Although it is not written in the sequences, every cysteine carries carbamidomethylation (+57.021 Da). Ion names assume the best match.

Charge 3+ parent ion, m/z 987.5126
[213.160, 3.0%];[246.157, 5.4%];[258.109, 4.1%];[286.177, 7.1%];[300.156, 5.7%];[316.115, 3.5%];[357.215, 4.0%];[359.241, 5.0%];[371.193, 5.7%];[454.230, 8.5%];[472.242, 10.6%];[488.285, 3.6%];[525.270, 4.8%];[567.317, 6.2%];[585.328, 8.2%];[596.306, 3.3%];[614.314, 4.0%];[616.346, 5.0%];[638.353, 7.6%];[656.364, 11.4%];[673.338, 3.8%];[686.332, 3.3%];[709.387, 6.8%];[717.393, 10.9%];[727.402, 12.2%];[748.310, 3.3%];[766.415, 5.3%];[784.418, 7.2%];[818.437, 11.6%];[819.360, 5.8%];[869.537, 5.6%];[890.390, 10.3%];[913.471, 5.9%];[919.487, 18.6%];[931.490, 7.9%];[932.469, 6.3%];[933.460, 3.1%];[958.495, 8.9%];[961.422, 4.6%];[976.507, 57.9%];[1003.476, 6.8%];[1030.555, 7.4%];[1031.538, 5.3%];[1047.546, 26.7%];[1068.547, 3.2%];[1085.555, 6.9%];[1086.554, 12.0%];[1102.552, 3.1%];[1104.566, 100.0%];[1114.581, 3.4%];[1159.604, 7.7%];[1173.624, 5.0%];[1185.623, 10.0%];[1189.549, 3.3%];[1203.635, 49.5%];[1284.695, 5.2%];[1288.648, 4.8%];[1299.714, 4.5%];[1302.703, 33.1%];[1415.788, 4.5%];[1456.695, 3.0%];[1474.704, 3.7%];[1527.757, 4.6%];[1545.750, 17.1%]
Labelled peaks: 213.160 (internal IV), 246.157 (y2), 258.109 (internal QE), 286.177 (b3), 300.156 (internal IAD), 316.115 (internal EEG), 357.215 (b4), 359.241 (y3), 371.193 (internal QEL), 454.230 (b5-H2O), 472.242 (b5), 488.285 (y4), 567.317 (b6-H2O), 585.328 (b6), 616.346 (y5), 638.353 (b7-H2O), 656.364 (b7), 709.387 (b8-H2O), 717.393 (y6), 727.402 (b8), 766.415 (b9-H2O), 784.418 (b9), 818.437 (y7), 919.487 (y8), 931.490 (b10), 958.495 (y9-H2O), 976.507 (y9), 1030.555 (b11), 1047.546 (y10), 1086.554 (y11-H2O), 1104.566 (y11), 1159.604 (b12), 1185.623 (y12-H2O), 1203.635 (y12), 1284.695 (y13-H2O), 1288.648 (b13), 1302.703 (y13), 1415.788 (y14), 1456.695 (b15-H2O), 1474.704 (b15), 1545.750 (b16)
Rank 1: TAIADLAAGFVEEGEAIVVGAGTTTQELAR, firm, 99%
PTMs: none
Calculated mass: 2959.5138 Da
Error: +0.7 ppm
Share of listed intensity explained: 83%
Bond coverage: 25 of 29
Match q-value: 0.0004
Organism: Streptomyces rimosus
Precursor neutral mass: 2959.516 Da
Order taken from the database: T1-I3, G14-E15, A29-R30

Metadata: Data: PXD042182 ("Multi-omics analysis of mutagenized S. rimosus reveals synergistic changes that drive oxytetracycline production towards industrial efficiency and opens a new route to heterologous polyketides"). Sampled organism(s): Streptomyces rimosus subsp. rimosus. Conditions of this sample: material: cells. The proteins underwent trypsin digestion. Acquisition was done on Q Exactive HF. These are deconvoluted peaks, so an ion of higher charge, the precursor included, can appear at its 1+ m/z.